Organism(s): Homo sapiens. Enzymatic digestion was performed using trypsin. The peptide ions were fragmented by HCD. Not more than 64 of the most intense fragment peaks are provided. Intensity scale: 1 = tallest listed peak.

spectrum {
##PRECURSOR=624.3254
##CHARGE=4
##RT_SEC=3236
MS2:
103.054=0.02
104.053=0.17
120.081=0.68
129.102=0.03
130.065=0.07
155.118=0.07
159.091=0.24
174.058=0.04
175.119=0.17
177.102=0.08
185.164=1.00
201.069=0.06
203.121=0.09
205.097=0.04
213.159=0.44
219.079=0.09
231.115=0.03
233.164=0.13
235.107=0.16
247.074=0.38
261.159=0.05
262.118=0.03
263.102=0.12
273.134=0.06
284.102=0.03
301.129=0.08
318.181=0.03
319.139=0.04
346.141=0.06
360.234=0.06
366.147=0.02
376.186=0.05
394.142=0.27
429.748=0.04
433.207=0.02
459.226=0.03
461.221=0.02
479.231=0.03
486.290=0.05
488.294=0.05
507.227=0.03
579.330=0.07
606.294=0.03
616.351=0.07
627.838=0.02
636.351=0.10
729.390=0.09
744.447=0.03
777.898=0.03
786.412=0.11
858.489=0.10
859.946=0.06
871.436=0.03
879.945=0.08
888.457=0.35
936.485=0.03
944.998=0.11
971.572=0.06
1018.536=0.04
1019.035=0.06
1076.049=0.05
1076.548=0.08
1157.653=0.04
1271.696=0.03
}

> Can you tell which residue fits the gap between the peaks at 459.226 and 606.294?
Difference 147.068, in line with phenylalanine (F) (residue mass 147.068).

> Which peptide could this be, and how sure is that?
IVMDFLGFNWNWINKQQGKR (99%)

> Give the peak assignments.
175.119,y1
360.234,y3
488.294,y4
616.351,y5
744.447,y6
858.489,y7
429.748,y7(2+)
971.572,y8
486.290,y8(2+)
1157.653,y9
579.330,y9(2+)
1271.696,y10
636.351,y10(2+)
729.390,y11(2+)
786.412,y12(2+)
859.946,y13(2+)
888.457,y14(2+)
944.998,y15(2+)
1018.536,y16(2+)
1076.049,y17(2+)
213.159,b2
459.226,b4
606.294,b5
627.838,y10-17(2+)
777.898,y12-17(2+)
879.945,y14-17(2+)
936.485,y15-17(2+)
185.164,a2
177.102,internal-GF-28
203.121,internal-VM-28
205.097,internal-GF
219.079,internal-MD-28
231.115,internal-VM
233.164,internal-FL-28
235.107,internal-DF-28
247.074,internal-MD
261.159,internal-FL
262.118,internal-FN
263.102,internal-DF
273.134,internal-NW-28
301.129,internal-NW
318.181,internal-FLG
319.139,internal-GFN
346.141,internal-VMD
376.186,internal-DFL
394.142,internal-MDF
433.207,internal-DFLG
507.227,internal-MDFL
104.053,imm. M
120.081,imm. F
159.091,imm. W
1019.035,y16(2+)+i
1076.548,y17(2+)+i

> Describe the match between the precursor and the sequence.
Theoretical m/z = 624.3258, thus error = -0.6 ppm.